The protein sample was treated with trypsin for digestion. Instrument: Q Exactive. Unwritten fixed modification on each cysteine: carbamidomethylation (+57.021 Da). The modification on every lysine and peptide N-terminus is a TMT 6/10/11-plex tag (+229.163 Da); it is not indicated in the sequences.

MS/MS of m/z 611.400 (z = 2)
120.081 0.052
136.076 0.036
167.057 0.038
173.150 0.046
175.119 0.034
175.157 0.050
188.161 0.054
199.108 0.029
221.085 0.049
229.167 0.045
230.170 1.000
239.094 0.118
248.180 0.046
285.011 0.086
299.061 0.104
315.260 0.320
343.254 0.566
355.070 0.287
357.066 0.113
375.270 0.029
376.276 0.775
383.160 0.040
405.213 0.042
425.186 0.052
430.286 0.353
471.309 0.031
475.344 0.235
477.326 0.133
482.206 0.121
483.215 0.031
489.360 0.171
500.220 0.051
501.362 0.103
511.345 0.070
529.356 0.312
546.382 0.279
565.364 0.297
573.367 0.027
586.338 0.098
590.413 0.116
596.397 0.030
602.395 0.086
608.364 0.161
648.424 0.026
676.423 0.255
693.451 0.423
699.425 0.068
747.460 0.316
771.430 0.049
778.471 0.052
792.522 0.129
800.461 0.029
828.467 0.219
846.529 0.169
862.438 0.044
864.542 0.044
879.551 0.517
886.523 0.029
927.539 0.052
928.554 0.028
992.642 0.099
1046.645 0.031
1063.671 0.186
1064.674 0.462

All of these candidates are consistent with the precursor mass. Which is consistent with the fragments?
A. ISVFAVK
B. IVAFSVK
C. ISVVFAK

A; ISVFAVK.

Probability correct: 99%
Matched peaks:
- immonium F, 120.081
- whole tag, 230.170
- a1, 315.260
- b1, 343.254
- y1, 376.276
- internal SVFA, 405.213
- b2, 430.286
- y2, 475.344
- a3, 501.362
- b3-18, 511.345
- b3, 529.356
- y3, 546.382
- prec-18^2+, 602.395
- b4, 676.423
- y4, 693.451
- b5, 747.460
- y5, 792.522
- b6, 846.529
- y6, 879.551